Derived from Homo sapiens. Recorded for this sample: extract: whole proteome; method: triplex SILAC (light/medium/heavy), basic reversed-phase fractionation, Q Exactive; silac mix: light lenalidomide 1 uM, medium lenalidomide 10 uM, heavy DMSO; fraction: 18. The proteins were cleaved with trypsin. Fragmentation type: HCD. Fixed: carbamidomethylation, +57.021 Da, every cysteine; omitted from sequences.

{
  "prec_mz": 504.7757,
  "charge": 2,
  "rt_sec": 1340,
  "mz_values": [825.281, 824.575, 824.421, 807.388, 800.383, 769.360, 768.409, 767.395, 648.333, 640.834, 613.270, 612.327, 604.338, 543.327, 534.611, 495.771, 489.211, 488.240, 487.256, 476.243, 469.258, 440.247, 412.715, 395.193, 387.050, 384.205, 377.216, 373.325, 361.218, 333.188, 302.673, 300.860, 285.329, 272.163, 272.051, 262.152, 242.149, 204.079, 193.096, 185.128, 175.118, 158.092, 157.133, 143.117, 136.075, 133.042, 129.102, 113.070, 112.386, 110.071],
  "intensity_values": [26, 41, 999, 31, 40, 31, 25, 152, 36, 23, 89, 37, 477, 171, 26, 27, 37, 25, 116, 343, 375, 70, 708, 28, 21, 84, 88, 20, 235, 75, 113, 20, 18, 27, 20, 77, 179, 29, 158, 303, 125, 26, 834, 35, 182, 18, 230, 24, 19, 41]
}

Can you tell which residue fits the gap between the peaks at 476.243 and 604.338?
The gap is 128.095, which matches lysine (K), residue mass 128.095.

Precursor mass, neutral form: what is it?
Taking the proton mass 1.00728 off the m/z and then multiplying by 2 gives 1007.537 Da.

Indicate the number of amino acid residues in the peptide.
The peptide is 9 residues long.

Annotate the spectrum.
136.075 (imm. Y), 157.133 (a2), 158.092 (y1-NH3), 175.118 (y1), 185.128 (b2), 242.149 (b3), 262.152 (y2), 302.673 (y5²⁺), 361.218 (y3), 384.205 (y6²⁺), 412.715 (y7²⁺), 469.258 (y8²⁺), 476.243 (y4), 495.771 (precursor-H2O²⁺), 604.338 (y5), 648.333 (b6), 767.395 (y6), 807.388 (y7-NH3), 824.421 (y7)

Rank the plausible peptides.
ALGYKDVSR (very strong, 99%)

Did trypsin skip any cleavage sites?
Yes, 1: after K5.

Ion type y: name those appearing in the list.
y1, y2, y3, y4, y5, y6, y7 and y8.

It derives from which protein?
Cleavage stimulation factor subunit 3 (CSTF3, Q12996), residues 543 to 551.

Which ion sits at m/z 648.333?
For m/z 648.333, the assignment is b6: the first 6 residues (ALGYKD), charge 1+.